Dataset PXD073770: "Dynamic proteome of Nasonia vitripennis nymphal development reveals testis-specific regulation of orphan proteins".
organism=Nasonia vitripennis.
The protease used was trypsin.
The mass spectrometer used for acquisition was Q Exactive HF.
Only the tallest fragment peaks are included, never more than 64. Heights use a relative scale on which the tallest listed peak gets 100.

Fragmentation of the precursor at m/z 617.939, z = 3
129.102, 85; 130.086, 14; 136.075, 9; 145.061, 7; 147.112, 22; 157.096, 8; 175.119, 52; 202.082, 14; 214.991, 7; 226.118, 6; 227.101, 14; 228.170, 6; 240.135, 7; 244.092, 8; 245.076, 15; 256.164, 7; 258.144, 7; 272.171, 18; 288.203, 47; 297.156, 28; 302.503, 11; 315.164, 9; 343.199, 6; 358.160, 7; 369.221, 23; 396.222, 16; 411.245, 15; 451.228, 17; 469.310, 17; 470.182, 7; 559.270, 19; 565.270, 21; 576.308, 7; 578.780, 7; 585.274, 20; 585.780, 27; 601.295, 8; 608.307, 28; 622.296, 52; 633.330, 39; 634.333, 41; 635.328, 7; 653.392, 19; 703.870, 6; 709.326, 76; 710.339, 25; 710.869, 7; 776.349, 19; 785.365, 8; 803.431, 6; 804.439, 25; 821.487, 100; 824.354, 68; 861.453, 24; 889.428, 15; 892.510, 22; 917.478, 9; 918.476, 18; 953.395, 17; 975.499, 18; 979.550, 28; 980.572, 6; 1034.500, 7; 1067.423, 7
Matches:
* VKDESPENEDSGNFER - high
Chemical formula: C75H114N22O33
Calculated monoisotopic mass: 1850.7919 Da
Explained intensity: 27%
Bonds covered: 11 of 15
Order not fixed by the main ion series: V1-K2, E4-S5, P6-E7, F14-E15
Annotation:
- 175.12: y1
- 226.12: y3++
- 228.17: b2
- 343.20: b3
- 451.23: y3
- 559.27: b5
- 565.27: y4
- 622.30: y5
- 709.33: y6
- 785.37: b7
- 824.35: y7
- 953.40: y8
- 1067.42: y9
Looks chimeric with: GVVSAPAPSPPKK, 2+, precursor 617.86. Ions: y1 147.11, b2 157.10, b3 256.16, y4 469.31, y6 653.39, y8 821.49, y10 979.55